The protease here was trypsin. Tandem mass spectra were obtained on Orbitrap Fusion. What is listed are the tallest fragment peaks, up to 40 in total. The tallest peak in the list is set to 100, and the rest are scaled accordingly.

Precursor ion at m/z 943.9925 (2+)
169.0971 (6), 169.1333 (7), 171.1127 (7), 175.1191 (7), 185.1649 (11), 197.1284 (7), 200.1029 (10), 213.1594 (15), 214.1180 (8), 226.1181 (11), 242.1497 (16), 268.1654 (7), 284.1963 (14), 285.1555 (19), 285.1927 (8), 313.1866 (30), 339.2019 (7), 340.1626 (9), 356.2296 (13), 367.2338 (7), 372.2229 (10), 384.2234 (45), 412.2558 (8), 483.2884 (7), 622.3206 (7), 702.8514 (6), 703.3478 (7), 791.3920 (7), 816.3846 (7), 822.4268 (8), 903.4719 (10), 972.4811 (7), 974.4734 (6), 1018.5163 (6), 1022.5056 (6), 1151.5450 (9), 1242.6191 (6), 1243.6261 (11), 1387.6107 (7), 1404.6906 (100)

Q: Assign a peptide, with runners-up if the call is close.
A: AVAAAVPGVEAEAFATAWR - 0.99

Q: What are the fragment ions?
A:
169.13	int. VP-CO
171.11	b2
175.12	y1
197.13	int. VP
214.12	int. AAA
242.15	b3
268.17	int. AVP
285.19	a4
313.19	b4
339.20	int. AAVP
356.23	a5
384.22	b5
483.29	b6
702.85	y13++
703.35	y13++ isotope
822.43	y7
1022.51	y9
1151.55	y10
1404.69	y13

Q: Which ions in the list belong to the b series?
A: b2, b3, b4, b5 and b6.